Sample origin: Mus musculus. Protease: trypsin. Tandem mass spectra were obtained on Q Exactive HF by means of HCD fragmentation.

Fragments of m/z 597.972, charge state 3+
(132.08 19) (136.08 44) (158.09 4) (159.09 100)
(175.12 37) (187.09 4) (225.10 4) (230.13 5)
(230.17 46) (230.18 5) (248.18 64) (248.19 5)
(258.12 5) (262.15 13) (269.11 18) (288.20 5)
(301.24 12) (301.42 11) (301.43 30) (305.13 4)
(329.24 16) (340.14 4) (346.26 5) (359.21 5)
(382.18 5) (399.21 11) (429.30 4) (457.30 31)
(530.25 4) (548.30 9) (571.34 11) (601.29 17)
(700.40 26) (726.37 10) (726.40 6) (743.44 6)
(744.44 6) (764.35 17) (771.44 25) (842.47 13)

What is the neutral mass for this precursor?
1790.894 Da = 3 × (m/z − 1.00728).

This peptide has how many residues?
It contains 13 residues.

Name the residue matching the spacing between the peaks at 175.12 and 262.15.
The match is serine (S): gap 87.03, residue mass 87.03.

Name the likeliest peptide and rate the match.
{"(tmt)-VQWGAAWYAMHSR": "very strong"}

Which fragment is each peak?
159.09  imm W
230.17  whole tag
136.08  imm Y
175.12  y1
457.30  b2
700.40  b4
771.44  b5
269.11  int. MH
601.29  y5
764.35  y6
329.24  b1
842.47  b6
262.15  y2
301.24  a1
399.21  y3
743.44  a5
230.13  int. AW-CO
258.12  int. AW
382.18  y3-NH3
429.30  a2
158.09  y1-NH3
340.14  int. AMH
225.10  int. HS
530.25  y4

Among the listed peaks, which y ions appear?
y1, y2, y3, y4, y5 and y6.

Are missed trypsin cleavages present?
None present.